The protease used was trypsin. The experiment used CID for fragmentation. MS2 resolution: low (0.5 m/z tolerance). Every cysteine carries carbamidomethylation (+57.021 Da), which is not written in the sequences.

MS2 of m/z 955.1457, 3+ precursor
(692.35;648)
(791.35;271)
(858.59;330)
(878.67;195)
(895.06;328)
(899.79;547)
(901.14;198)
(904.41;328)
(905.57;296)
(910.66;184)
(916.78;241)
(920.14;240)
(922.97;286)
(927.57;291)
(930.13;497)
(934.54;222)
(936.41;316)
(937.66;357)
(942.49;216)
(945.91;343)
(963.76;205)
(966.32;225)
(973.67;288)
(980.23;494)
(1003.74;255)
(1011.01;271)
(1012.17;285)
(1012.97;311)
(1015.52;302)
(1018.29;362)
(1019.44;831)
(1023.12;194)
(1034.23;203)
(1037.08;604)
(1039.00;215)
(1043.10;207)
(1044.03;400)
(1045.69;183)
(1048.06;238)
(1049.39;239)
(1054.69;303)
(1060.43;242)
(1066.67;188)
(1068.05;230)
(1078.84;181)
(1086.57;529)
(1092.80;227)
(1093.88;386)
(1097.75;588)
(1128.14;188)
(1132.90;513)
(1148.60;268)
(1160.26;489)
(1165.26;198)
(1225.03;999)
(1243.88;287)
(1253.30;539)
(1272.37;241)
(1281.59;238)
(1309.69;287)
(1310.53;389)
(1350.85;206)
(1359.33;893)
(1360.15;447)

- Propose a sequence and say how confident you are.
  VIPSHTSFLDTWEAMEDLVFEGLVK (confidence 0.99)

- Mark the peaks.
  692.35 = y6; 791.35 = y7; 904.41 = y8; 1019.44 = y9; 1148.60 = y10; 858.59 = b15++; 922.97 = b16++; 980.23 = b17++; 1037.08 = b18++; 1086.57 = b19++; 1160.26 = b20++; 1253.30 = b22++; 1309.69 = b23++; 1359.33 = b24++

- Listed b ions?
  b15, b16, b17, b18, b19, b20, b22, b23 and b24.

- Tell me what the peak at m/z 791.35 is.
  m/z 791.35, ion y7, the last 7 residues (VFEGLVK), charge 1+.

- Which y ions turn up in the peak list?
  y6, y7, y8, y9 and y10.